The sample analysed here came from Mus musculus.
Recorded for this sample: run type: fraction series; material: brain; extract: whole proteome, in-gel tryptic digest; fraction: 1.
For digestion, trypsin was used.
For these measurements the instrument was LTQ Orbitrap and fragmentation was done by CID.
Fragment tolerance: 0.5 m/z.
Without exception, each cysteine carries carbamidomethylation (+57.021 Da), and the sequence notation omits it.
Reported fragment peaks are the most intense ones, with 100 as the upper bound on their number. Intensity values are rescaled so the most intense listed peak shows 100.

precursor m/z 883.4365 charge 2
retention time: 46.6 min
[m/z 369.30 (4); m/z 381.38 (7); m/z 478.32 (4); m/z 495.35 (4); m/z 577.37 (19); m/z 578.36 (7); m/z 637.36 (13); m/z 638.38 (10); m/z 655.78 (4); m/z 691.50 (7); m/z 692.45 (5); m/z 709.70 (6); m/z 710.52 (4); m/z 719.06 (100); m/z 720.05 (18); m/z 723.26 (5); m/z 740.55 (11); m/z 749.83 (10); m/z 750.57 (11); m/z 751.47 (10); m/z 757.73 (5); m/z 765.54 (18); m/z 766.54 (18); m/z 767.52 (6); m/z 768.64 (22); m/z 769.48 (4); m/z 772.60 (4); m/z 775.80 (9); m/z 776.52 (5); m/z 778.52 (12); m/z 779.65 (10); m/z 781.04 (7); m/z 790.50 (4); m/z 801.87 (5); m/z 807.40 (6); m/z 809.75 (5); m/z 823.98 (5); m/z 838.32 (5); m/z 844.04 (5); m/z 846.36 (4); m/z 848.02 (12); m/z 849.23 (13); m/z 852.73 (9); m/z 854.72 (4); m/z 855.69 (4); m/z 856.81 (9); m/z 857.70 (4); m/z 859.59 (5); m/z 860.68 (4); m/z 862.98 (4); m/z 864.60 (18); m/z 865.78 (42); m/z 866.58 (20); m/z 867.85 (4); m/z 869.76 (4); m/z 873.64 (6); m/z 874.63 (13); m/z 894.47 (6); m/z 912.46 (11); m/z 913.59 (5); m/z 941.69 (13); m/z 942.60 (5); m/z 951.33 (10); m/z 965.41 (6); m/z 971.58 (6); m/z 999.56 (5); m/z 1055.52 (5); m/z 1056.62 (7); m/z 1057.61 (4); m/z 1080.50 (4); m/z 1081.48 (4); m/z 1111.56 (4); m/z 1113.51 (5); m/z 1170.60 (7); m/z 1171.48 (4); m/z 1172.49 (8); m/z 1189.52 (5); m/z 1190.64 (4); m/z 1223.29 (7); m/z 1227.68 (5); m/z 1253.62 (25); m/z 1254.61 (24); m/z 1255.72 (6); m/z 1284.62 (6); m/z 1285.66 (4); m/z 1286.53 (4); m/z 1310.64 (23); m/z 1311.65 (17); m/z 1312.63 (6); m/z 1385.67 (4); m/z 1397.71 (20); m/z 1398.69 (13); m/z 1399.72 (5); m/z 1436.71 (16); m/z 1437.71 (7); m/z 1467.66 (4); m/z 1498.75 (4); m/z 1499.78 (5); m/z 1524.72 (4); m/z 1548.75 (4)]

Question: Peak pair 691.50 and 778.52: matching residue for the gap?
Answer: The gap equals 87.02 and corresponds to serine (S), which has a residue mass of 87.03.

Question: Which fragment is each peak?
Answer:
m/z 381.38: y(3) +YAK
m/z 577.37: y(5) +PV
m/z 691.50: y(6) +N
m/z 778.52: y(7) +S
m/z 941.69: y(8) +Y
m/z 1055.52: y(9) +N
m/z 1253.62: y(11) +PT
m/z 1310.64: y(12) +G
m/z 1397.71: y(13) +S
m/z 1498.75: y(14) +T
m/z 749.83: y(14)^2+
m/z 369.30: b(4)
m/z 1189.52: b(12)
m/z 1385.67: b(14) +PV
m/z 1548.75: b(15) +Y
m/z 495.35: b(6)-H2O
m/z 807.40: b(9)-H2O
m/z 1172.49: b(12)-NH3
m/z 874.63: parent-H2O^2+
m/z 578.36: y(5) M+1
m/z 942.60: y(8) M+1
m/z 1190.64: b(12) M+1
m/z 1254.61: y(11) M+1
m/z 1311.65: y(12) M+1
m/z 1398.69: y(13) M+1

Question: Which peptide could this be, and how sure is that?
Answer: GPLTSGPTNYSNPVYAK - 90%

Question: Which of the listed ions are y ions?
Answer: y3, y5, y6, y7, y8, y9, y11, y12, y13 and y14.

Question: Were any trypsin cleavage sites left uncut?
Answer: None.